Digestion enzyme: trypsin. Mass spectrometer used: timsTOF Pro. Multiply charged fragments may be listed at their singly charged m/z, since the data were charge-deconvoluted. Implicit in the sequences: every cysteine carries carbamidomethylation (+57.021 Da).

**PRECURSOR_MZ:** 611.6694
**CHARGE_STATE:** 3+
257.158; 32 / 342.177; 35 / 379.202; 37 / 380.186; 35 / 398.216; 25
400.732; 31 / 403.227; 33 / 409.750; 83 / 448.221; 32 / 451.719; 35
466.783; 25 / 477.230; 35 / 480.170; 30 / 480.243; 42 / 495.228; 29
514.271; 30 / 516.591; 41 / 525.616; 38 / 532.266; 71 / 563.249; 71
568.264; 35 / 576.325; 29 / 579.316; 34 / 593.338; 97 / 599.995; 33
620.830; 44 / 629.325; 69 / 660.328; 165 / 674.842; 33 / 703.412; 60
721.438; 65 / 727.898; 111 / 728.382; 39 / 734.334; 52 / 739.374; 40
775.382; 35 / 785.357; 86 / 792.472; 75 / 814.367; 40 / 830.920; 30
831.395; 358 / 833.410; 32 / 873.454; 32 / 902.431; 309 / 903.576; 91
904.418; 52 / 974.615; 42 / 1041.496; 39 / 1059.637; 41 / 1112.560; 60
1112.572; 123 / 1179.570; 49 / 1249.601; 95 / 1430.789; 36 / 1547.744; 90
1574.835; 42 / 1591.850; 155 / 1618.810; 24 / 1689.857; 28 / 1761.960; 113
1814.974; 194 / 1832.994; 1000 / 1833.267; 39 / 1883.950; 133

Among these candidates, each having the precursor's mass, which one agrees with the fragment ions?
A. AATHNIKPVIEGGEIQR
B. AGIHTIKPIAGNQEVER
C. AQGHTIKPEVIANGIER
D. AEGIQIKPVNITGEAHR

B - AGIHTIKPIAGNQEVER. Ion types: b and y; matched: 2 for A, 17 for B, 2 for C and 1 for D.

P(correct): 99%
Labelled peaks: b4+ 379.202; y3+ 403.227; b8++ 409.750; y8++ 451.719; y4-H2O+ 514.271; y4+ 532.266; b6+ 593.338; y11++ 620.830; y5+ 660.328; b7-H2O+ 703.412; b7+ 721.438; y13++ 727.898; y7-NH3+ 814.367; y7+ 831.395; y8+ 902.431; b11+ 1059.637; y10+ 1112.572; b14+ 1430.789; y14-NH3+ 1574.835; y14+ 1591.850; y16+ 1761.960; p+ 1832.994